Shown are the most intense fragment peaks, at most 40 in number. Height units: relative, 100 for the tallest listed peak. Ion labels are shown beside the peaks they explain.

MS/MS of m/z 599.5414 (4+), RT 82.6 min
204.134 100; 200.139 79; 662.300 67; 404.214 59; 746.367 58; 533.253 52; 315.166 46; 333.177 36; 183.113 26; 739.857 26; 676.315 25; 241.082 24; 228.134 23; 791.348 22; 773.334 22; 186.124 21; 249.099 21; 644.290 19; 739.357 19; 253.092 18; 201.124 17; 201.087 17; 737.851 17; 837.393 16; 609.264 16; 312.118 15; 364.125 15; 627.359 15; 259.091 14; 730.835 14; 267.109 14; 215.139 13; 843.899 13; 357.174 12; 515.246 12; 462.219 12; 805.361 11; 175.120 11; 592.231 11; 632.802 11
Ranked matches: unidentified
Precursor neutral mass: 2394.136 Da

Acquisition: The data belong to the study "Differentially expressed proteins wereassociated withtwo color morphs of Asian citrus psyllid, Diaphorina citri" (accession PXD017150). Source organism: Diaphorina citri. Proteins were proteolysed with trypsin. Tandem mass spectra were obtained on Q Exactive.